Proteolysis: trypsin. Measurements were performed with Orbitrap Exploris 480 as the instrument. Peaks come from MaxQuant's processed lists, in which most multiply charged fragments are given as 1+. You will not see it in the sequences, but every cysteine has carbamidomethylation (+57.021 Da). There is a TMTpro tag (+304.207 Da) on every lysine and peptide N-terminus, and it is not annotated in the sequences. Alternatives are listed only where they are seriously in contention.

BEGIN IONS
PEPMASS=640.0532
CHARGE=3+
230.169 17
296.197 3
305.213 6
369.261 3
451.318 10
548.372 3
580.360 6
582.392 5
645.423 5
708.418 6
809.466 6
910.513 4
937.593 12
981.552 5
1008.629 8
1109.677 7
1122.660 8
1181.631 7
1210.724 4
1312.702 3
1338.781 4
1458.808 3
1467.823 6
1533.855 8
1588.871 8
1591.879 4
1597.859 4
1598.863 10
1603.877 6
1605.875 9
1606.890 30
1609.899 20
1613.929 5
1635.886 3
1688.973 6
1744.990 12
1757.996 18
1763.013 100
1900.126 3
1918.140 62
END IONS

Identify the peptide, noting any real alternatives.
KAEATTQEK [99%]

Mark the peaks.
* 305.213 = tag ion
* 369.261 = b1++
* 451.318 = y1
* 580.360 = y2
* 708.418 = y3
* 809.466 = y4
* 910.513 = y5
* 937.593 = b3
* 981.552 = y6
* 1008.629 = b4
* 1109.677 = b5
* 1181.631 = y8
* 1210.724 = b6
* 1338.781 = b7
* 1467.823 = b8
* 1918.140 = p

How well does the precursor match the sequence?
Taking 640.0524 as the calculated m/z, the error equals +1.3 ppm.

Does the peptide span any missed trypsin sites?
Missed sites: 1, after K1.

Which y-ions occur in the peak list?
y1, y2, y3, y4, y5, y6 and y8.